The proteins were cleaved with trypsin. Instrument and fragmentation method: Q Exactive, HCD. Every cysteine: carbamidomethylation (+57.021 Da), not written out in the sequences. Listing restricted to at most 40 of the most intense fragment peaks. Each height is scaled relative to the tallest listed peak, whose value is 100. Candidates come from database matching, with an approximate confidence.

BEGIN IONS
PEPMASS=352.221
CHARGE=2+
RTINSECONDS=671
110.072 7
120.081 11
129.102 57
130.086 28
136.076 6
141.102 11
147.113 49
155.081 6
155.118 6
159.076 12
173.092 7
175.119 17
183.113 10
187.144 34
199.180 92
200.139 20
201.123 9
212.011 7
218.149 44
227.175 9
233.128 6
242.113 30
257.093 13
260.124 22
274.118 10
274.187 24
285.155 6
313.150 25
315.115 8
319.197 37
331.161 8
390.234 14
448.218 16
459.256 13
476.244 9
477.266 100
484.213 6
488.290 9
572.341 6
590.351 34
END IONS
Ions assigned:
147.113  y1
218.149  y2
319.197  y3
390.234  y4
477.266  y5
590.351  y6
227.175  b2
129.102  y1-H2O
130.086  y1-NH3
200.139  y2-H2O
201.123  y2-NH3
459.256  y5-H2O
572.341  y6-H2O
199.180  a2
155.081  internal AT-H2O
159.076  internal SA
173.092  internal AT
242.113  internal SAT-H2O
260.124  internal SAT
331.161  internal SATA
Plausible peptides:
#1 IISATAK [very high]
Modifications: none; Order taken from the database: none